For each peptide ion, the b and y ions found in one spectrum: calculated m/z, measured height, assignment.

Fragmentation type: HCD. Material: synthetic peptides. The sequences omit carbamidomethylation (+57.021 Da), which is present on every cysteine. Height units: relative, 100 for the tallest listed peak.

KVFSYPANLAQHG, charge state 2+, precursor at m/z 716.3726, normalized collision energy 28
213.098 43 y2
228.171 11 b2
341.157 11 y3
375.239 7 b3
404.209 5 y8²⁺
412.194 10 y4
462.271 4 b4
485.741 3 y9²⁺
525.278 4 y5
625.334 30 b5
639.321 7 y6
678.857 9 b12²⁺
710.358 4 y7
807.411 100 y8
907.467 4 b8
970.474 15 y9
1020.551 4 b9
1057.506 21 y10
1091.588 8 b10
1204.575 37 y11
1219.647 14 b11
1303.643 7 y12

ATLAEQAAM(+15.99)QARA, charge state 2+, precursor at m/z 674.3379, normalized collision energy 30
173.092 94 b2
246.156 34 y2
286.176 99 b3
317.193 21 y3
357.213 35 b4
431.714 10 y8²⁺
445.252 27 y4
486.256 22 b5
496.235 9 y9²⁺
531.753 8 y10²⁺
588.296 22 y11²⁺
592.287 47 y5
614.314 8 b6
629.814 5 b12²⁺
663.324 85 y6
685.352 10 b7
734.361 96 y7
862.420 100 y8
903.424 4 b9
991.463 89 y9
1062.500 85 y10
1175.584 19 y11

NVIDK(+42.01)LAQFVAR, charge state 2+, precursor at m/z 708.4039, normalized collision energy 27
175.119 13 y1
214.119 100 b2
246.156 35 y2
327.203 36 b3
345.224 17 y3
442.230 8 b4
487.793 10 y8²⁺
492.293 36 y4
545.306 5 y9²⁺
601.848 42 y10²⁺
612.335 21 b5
620.352 36 y5
621.348 13 b11²⁺
691.389 97 y6
725.419 16 b6
796.456 7 b7
804.473 57 y7
924.515 5 b8
974.578 24 y8
1071.583 7 b9
1089.605 87 y9
1170.652 3 b10
1202.689 74 y10

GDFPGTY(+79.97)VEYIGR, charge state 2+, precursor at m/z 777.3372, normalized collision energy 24
232.140 4 y2
320.124 3 b3
345.224 2 y3
417.177 2 b4
508.288 2 y4
575.246 1 b6
617.779 100 y10²⁺
637.330 2 y5
691.313 15 y11²⁺
736.399 2 y6
979.428 3 y7
1080.476 1 y8
1137.498 6 y9
1234.550 6 y10